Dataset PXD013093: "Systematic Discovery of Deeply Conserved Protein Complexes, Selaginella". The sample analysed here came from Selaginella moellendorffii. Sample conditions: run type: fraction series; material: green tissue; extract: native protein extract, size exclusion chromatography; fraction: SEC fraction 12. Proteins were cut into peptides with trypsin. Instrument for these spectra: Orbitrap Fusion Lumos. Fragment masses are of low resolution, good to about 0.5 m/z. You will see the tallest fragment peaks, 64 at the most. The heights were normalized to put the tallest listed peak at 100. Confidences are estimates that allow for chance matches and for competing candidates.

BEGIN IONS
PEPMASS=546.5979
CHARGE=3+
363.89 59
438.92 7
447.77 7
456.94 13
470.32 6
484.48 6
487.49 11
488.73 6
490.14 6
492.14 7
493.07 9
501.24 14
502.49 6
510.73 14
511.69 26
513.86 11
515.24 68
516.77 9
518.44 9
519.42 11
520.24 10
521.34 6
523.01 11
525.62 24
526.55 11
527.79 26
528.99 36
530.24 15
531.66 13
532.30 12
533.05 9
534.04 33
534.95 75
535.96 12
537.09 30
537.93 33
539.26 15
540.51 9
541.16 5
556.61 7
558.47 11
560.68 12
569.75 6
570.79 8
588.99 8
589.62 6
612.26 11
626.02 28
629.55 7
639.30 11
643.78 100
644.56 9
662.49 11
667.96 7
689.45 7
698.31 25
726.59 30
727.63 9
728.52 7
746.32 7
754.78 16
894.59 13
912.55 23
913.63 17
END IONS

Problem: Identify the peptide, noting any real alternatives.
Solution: TDSHPGESTPAAATPAK [confident, 98%]

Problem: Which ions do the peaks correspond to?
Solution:
  363.89 y8²⁺
  456.94 b9²⁺
  470.32 y5-NH3
  487.49 y5
  558.47 y6
  629.55 y7
  662.49 b14²⁺
  667.96 y14²⁺
  726.59 y8
  727.63 y8 M+1
  912.55 b9
  913.63 b9 M+1